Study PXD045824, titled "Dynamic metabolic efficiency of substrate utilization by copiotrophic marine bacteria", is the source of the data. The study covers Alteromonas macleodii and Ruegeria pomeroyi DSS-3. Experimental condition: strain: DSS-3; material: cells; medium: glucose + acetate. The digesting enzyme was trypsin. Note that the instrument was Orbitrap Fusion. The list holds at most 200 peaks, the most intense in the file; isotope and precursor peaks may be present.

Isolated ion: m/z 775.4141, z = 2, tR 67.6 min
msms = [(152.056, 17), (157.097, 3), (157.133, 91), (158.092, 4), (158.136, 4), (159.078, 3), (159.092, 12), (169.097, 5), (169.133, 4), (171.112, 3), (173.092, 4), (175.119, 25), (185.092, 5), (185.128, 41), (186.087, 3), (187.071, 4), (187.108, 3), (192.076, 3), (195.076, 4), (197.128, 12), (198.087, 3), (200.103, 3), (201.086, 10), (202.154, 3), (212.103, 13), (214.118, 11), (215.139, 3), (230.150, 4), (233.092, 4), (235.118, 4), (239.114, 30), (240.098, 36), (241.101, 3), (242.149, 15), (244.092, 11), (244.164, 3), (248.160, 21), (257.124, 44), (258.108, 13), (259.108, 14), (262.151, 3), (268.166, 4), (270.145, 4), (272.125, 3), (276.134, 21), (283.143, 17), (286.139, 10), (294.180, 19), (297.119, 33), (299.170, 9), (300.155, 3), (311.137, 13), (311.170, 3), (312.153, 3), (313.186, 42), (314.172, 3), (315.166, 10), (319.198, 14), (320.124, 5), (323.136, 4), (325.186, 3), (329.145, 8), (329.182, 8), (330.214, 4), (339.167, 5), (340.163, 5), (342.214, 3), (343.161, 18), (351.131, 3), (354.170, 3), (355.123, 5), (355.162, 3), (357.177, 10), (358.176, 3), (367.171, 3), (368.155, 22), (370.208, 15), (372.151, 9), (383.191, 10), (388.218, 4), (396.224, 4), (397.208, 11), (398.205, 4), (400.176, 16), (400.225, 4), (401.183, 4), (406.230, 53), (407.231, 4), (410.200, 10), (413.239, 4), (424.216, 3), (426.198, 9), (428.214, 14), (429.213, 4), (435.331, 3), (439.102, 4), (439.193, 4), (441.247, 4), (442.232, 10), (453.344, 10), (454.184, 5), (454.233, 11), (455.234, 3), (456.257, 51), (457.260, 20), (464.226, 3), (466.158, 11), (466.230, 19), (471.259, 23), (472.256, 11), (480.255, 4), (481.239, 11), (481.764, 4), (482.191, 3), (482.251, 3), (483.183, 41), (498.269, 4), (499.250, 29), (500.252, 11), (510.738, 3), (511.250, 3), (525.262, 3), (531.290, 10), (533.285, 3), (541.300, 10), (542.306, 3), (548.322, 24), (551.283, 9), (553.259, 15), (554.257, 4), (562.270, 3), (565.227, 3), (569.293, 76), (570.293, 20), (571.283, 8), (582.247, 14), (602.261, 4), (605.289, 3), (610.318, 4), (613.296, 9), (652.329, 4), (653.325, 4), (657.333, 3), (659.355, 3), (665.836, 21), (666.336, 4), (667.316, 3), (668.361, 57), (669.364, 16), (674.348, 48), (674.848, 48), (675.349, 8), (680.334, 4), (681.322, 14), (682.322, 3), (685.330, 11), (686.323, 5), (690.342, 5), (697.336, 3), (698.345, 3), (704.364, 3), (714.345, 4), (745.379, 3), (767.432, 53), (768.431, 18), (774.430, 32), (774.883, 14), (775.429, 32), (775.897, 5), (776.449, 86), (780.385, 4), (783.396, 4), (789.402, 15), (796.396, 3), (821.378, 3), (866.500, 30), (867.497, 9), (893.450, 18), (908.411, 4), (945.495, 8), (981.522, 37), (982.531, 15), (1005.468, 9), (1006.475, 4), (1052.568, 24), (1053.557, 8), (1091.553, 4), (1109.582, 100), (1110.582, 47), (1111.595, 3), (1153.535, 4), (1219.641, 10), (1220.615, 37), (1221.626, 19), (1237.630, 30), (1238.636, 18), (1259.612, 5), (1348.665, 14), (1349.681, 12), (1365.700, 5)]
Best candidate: AIQQGADVVVYSATK - secure, 99%
Modifications: none; Chemical formula: C68H112N18O23; Calculated monoisotopic mass: 1548.8148 Da; Intensity explained: 45%; Cleavages seen: 11 of 14; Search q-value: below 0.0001; From protein: O-succinylhomoserine sulfhydrylase (metZ, Q5LTR2); Taxon: Ruegeria pomeroyi; Measured neutral mass: 1548.814 Da; Order taken from the database: A1-I2, A6-D7, T14-K15
Ion assignments: 1109.582 -> y11 | 157.133 -> a2 | 569.293 -> y5 | 668.361 -> y6 | 406.230 -> y4 | 767.432 -> y7 | 674.348 -> y13-H2O^2 | 674.848 -> y13-H2O^2 13C | 1110.582 -> y11 13C | 257.124 -> internal QQ | 313.186 -> b3 | 185.128 -> b2 | 1220.615 -> y12-NH3 | 866.500 -> y8 | 1237.630 -> y12 | 1052.568 -> y10 | 248.160 -> y2 | 570.293 -> y5 13C | 1221.626 -> y12-NH3 13C | 768.431 -> y7 13C | 1238.636 -> y12 13C | 343.161 -> internal GADV | 669.364 -> y6 13C | 242.149 -> internal IQ | 370.208 -> internal IQQ | 319.198 -> y3 | 1348.665 -> y13-NH3 | 244.092 -> internal GAD | 481.239 -> b5-NH3 | 1219.641 -> y12-H2O | 286.139 -> internal ADV | 867.497 -> y8 13C | 372.151 -> internal QGAD | 675.349 -> y13-H2O^2 13C2 | 1365.700 -> y13 | 498.269 -> b5 | 407.231 -> y4 13C | 187.071 -> internal AD | 158.092 -> internal QG-CO | 230.150 -> y2-H2O | 441.247 -> b4 | 173.092 -> internal AT | 610.318 -> y12-H2O^2 | 158.136 -> a2 13C | 480.255 -> b5-H2O | 413.239 -> internal DVVV | 783.396 -> b8 | 388.218 -> y4-H2O | 1111.595 -> y11 13C2 | 424.216 -> b4-NH3 | 314.172 -> internal DVV | 159.078 -> internal SA | 186.087 -> internal QG